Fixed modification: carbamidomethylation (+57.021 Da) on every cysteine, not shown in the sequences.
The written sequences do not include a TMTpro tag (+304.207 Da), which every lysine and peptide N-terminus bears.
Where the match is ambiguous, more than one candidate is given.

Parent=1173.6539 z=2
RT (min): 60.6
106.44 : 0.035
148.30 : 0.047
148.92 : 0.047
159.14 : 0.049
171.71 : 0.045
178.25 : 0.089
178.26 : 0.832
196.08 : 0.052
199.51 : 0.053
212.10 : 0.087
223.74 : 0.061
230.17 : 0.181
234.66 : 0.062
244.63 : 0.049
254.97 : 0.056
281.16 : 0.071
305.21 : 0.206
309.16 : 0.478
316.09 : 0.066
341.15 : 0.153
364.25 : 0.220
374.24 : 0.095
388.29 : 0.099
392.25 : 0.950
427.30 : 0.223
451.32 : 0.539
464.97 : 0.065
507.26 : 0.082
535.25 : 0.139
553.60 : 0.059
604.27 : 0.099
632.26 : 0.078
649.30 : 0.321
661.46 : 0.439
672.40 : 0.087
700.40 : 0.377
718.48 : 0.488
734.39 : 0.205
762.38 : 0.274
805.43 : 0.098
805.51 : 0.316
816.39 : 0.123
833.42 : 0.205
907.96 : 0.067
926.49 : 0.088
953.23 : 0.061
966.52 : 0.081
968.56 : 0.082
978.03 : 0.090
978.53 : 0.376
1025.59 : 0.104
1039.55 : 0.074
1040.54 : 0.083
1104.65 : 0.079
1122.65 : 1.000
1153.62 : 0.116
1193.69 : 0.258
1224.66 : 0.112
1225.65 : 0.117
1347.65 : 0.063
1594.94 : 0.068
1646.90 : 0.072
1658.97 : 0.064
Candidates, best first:
#1 SPPNPENIAPGYSGPLK [almost certain, 99%]
Molecular formula: C94[13C]14H170N22[15N]4O31
Theoretical neutral mass: 2345.2876 Da
Matched intensity: 61%
Backbone bonds with an ion: 11 of 16
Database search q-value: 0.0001
Protein: Myozenin-2 (Myoz2, Q9JJW5)
Protein's organism: Mus musculus
Order not shown by the fragments: P2-N4, P5-E6, G11-Y12, P15-L16
Fragment matches: int PN at 212.10 | intact tag at 305.21 | int PPN at 309.16 | int NPE at 341.15 | a1 at 364.25 | b1 at 392.25 | y1 at 451.32 | int PPNPE at 535.25 | int PPNPEN at 649.30 | y3 at 661.46 | a4 at 672.40 | b4 at 700.40 | y4 at 718.48 | y5 at 805.51 | b6 at 926.49 | y16^2 at 978.03 | y7 at 1025.59 | b7 at 1040.54 | y8-H2O at 1104.65 | y8 at 1122.65 | b8 at 1153.62 | y9 at 1193.69 | b9 at 1224.66 | b9 isotope at 1225.65 | y13 at 1646.90

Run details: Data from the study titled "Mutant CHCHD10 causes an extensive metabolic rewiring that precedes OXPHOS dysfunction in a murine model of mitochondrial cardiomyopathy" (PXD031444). The material is from Mus musculus. Heart tissue was minced, homogenized and lysed in 9 M urea, 50 mM Tris pH 8 with phosphatase and protease inhibitors. LC-MS/MS was run on an Orbitrap Fusion Lumos. Recorded for this sample: material: heart. Digestion of the proteins employed trypsin. The measurements used Orbitrap Fusion Lumos as the mass spectrometer and HCD for fragmentation.